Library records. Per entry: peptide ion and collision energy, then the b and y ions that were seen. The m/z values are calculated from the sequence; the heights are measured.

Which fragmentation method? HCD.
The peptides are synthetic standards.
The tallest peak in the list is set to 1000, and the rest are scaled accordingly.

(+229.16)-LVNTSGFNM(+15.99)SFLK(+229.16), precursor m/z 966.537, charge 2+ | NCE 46
343.254   1000 = b_1
376.276   460 = y_1
442.323   410 = b_2
489.360   190 = y_2
556.366   340 = b_3
636.428   200 = y_3
657.413   140 = b_4
723.460   110 = y_4
744.445   100 = b_5
801.467   180 = b_6
948.535   80 = b_7
1062.578   80 = b_8

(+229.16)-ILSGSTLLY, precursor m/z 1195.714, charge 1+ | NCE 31
295.165   10 = y_2
343.254   610 = b_1
456.338   480 = b_2
543.370   350 = b_3
600.392   240 = b_4
687.424   430 = b_5
788.472   870 = b_6
901.556   1000 = b_7
1014.640   750 = b_8

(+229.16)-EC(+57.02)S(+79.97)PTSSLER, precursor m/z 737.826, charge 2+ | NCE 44
175.119   1000 = y_1
304.162   110 = y_2
359.213   560 = b_1
417.246   50 = y_3
504.278   100 = y_4
519.243   220 = b_2
591.310   100 = y_5
692.357   50 = y_6
789.410   330 = y_7

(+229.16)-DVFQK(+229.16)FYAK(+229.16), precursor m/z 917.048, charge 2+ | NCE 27
345.197   180 = b_1
376.276   300 = y_1
444.266   110 = b_2
447.313   140 = y_2
591.334   110 = b_3
610.376   130 = y_3
621.884   110 = y_6²⁺
693.895   80 = b_7²⁺
695.418   110 = y_7²⁺
719.393   80 = b_4
729.413   130 = b_8²⁺
744.953   1000 = y_8²⁺
757.445   140 = y_4
1076.651   140 = b_5
1114.703   80 = y_5
1223.719   70 = b_6
1386.782   60 = b_7
1389.829   70 = y_7
1457.819   80 = b_8

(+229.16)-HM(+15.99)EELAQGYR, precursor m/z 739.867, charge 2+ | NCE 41
175.119   1000 = y_1
338.182   98 = y_2
367.229   804 = b_1
395.204   235 = y_3
443.221   78 = b_5²⁺
523.262   177 = y_4
594.299   294 = y_5
707.383   745 = y_6
772.350   137 = b_4
836.426   510 = y_7
885.434   78 = b_5
956.471   59 = b_6
965.469   431 = y_8

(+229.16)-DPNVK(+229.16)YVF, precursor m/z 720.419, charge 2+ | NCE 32
345.197   940 = b_1
442.250   20 = b_2
506.813   370 = b_5²⁺
548.324   40 = y_7²⁺
556.293   90 = b_3
588.345   710 = b_6²⁺
637.879   910 = b_7²⁺
655.361   130 = b_4
785.476   190 = y_4
884.544   70 = y_5
998.587   40 = y_6
1095.640   1000 = y_7

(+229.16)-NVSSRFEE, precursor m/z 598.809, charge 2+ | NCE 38
148.060   235 = y_1
344.213   716 = b_1
387.227   1000 = b_5²⁺
424.171   86 = y_3
443.282   593 = b_2
460.761   136 = b_6²⁺
525.282   852 = b_7²⁺
530.314   605 = b_3
617.346   333 = b_4
667.305   123 = y_5
754.337   370 = y_6
853.405   358 = y_7

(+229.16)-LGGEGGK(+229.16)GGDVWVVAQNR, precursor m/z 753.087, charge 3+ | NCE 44
175.119   470 = y_1
289.162   90 = y_2
343.254   300 = b_1
400.276   120 = b_2
417.220   50 = y_3
457.297   120 = b_3
488.258   120 = y_4
529.324   50 = b_7²⁺
557.835   20 = b_8²⁺
586.340   160 = b_4
587.326   200 = y_5
643.361   110 = b_5
643.859   1000 = b_10²⁺
686.394   110 = y_6
693.393   180 = b_11²⁺
700.383   80 = b_6
786.433   70 = b_12²⁺
835.967   20 = b_13²⁺
872.474   110 = y_7
929.492   30 = y_16²⁺
971.542   320 = y_8
1086.569   30 = y_9
1143.591   30 = y_10
1200.612   80 = y_11
1286.710   40 = b_10

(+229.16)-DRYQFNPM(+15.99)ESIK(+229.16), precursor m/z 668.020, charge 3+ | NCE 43
251.153   190 = b_2²⁺
332.684   50 = b_3²⁺
345.197   170 = b_1
376.276   1000 = y_1
396.714   180 = b_4²⁺
470.248   130 = b_5²⁺
475.265   20 = y_6²⁺
489.360   350 = y_2
501.298   90 = b_2
527.269   610 = b_6²⁺
575.796   270 = b_7²⁺
576.392   490 = y_3
649.313   20 = b_8²⁺
664.362   160 = b_3
705.434   340 = y_4
792.420   90 = b_4
939.489   60 = b_5
1053.531   220 = b_6

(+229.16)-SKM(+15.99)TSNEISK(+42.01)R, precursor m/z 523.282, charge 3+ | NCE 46
175.119   510 = y_1
296.670   70 = b_3²⁺
345.224   90 = y_2
432.257   480 = y_3
445.297   1000 = b_2
545.341   330 = y_4
592.333   50 = b_3
674.383   170 = y_5
788.426   170 = y_6
875.458   110 = y_7
976.506   30 = y_8

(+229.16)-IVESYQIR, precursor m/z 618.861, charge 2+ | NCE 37
175.119   990 = y_1
288.203   90 = y_2
343.254   630 = b_1
442.323   300 = b_2
571.365   430 = b_3
579.325   60 = y_4
658.397   750 = b_4
666.357   490 = y_5
795.400   290 = y_6
821.461   550 = b_5
894.468   1000 = y_7
949.519   630 = b_6
1062.603   260 = b_7

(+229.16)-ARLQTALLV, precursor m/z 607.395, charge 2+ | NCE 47
118.086   170 = y_1
231.170   340 = y_2
301.207   149 = b_1
349.729   298 = b_4²⁺
400.253   1000 = b_5²⁺
415.292   234 = y_4
435.772   1000 = b_6²⁺
457.308   192 = b_2
492.314   213 = b_7²⁺
570.393   255 = b_3
698.451   85 = b_4
799.499   319 = b_5
870.536   340 = b_6
913.583   21 = y_8
983.620   85 = b_7